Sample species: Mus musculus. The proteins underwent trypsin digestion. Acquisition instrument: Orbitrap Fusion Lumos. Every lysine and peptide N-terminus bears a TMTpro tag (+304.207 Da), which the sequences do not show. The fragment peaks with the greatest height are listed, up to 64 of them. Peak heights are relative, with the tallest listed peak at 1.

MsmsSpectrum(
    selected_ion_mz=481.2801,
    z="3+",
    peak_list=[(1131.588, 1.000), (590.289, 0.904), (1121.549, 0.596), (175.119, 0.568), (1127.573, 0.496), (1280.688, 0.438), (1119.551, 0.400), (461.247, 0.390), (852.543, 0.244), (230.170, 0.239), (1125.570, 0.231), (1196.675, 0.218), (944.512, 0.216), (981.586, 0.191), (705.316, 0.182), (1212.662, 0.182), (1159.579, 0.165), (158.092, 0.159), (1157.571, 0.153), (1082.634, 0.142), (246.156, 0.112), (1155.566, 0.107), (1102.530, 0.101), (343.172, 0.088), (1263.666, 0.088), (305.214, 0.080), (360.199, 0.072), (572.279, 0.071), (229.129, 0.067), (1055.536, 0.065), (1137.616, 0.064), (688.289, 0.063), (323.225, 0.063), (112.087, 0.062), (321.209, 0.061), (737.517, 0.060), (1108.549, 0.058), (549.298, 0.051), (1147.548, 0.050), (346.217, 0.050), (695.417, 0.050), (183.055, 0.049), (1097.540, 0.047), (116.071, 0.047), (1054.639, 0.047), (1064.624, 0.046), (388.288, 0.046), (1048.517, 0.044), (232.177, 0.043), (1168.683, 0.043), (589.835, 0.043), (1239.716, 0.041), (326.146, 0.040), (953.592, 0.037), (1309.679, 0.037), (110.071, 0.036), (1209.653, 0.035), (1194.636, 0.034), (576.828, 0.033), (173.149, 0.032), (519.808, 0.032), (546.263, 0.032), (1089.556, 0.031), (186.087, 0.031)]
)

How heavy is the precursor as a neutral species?
A neutral mass of 1440.818 Da follows from (m/z − 1.00728) × 3.

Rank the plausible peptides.
KDETNAR (very high)

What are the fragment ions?
y(1) at 175.119; y(2) at 246.156; y(3) at 360.199; y(4) at 461.247; y(5) at 590.289; y(6) at 705.316; b(1) at 737.517; b(2) at 852.543; b(3) at 981.586; b(4) at 1082.634; b(5) at 1196.675; y(1)-NH3 at 158.092; y(2)-NH3 at 229.129; y(3)-NH3 at 343.172; y(5)-H2O at 572.279; y(6)-NH3 at 688.289; b(4)-H2O at 1064.624; b(5)-H2O^2 at 589.835; a(3) at 953.592; a(4) at 1054.639; a(5) at 1168.683; R-NH3 immonium at 112.087; whole tag at 305.214

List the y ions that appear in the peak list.
y1, y2, y3, y4, y5 and y6.

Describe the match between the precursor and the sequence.
Taking 481.2800 as the calculated m/z, the error equals +0.2 ppm.